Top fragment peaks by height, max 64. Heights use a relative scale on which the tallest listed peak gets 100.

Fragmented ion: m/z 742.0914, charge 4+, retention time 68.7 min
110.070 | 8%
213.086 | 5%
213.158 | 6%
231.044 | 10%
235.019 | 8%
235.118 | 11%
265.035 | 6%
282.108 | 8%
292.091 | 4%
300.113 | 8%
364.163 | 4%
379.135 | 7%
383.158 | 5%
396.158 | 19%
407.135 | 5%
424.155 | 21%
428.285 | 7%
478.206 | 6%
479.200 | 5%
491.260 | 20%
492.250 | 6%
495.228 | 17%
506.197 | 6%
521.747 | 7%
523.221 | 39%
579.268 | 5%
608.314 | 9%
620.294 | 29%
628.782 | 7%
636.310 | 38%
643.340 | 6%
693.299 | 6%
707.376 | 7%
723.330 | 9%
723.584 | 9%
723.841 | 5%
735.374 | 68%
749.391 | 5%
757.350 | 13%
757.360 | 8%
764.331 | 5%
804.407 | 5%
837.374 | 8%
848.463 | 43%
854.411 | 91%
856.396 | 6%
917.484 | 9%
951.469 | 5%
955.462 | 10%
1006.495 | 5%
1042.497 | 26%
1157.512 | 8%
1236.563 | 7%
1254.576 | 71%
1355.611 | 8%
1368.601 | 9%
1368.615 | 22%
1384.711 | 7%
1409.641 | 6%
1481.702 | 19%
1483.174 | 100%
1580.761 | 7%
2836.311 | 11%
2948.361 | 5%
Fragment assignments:
y4+: 491.260
y5+: 620.294
y6+: 757.360
y7+: 854.411
y8+: 955.462
y9+: 1042.497
y9++: 521.747
y10+: 1157.512
y10++: 579.268
y11+: 1254.576
y12+: 1368.615
y13+: 1481.702
y14+: 1580.761
b4+: 424.155
b5+: 523.221
b6+: 636.310
b7+: 735.374
b8+: 848.463
b9++: 628.782
b10++: 693.299
b13++: 856.396
y7-NH3+: 837.374
y11-H2O+: 1236.563
b4-NH3+: 407.135
b5-NH3+: 506.197
a5+: 495.228
a6+: 608.314
precursor++: 1483.174
internal PD: 213.086
internal PH: 235.118
internal PHE: 364.163
Imm-H: 110.070
Best hit: GDNHVLVLC(gsh)EVLNPDSTPHETNTR
Confidence: 0.85
Next best: nothing close
Modifications: glutathionylation on C9; Theoretical neutral mass: 2964.3342 Da; Error: +0.8 ppm

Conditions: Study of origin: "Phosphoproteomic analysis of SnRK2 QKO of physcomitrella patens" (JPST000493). Conditions of this sample: organism: Physcomitrella patens. Protein cleavage by trypsin. Which instrument? TripleTOF 5600.